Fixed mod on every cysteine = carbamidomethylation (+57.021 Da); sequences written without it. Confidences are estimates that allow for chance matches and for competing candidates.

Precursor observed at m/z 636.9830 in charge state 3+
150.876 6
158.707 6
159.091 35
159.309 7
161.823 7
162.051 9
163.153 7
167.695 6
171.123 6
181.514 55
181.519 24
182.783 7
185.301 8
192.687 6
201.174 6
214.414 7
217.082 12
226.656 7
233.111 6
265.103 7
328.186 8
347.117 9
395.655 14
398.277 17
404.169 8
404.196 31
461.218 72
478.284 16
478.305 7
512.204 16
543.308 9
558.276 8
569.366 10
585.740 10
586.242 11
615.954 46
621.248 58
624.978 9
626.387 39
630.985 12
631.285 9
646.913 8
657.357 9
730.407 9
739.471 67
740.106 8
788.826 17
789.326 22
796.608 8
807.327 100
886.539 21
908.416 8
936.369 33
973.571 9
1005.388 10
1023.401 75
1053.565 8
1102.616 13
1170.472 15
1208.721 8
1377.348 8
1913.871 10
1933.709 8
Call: GLKVVEIFSEWCGPCK (99%)
Mods: only the fixed ones | Elemental formula: C86H133N21O24S2 | Explained intensity: 63% | Residues whose order the peaks leave open: G1-V4, V5-E6, P14-K16
Marked peaks: y3 (404.196) | y4 (461.218) | y5 (621.248) | y6 (807.327) | y6++ (404.169) | y7 (936.369) | y8 (1023.401) | y8++ (512.204) | y9 (1170.472) | y9++ (585.740) | b4 (398.277) | b6 (626.387) | b7 (739.471) | b8 (886.539) | b9 (973.571) | b10 (1102.616) | y6-NH3++ (395.655) | y8-H2O (1005.388) | b9-H2O++ (478.284) | prec-H2O+++ (630.985) | int(SE) (217.082) | int(VVE) (328.186) | int(WC) (347.117) | imm(W) (159.091) | y9++ isotope (586.242)

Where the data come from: This one is from Chlamydomonas reinhardtii. Sample conditions: strain: CC-4422 (dhc1b-3, mt+); genotype: dhc1b-3 temperature-sensitive dynein-2 heavy chain mutant; material: cilia; treatment: 34 °C for 10 hours, in situ DSSO cross-linking; medium: Tris-acetate-phosphate (TAP); extract: DSSO cross-linked peptides, size exclusion chromatography fraction; fraction: SEC C4. Enzyme used for proteolysis: trypsin. These spectra were measured on Orbitrap Eclipse.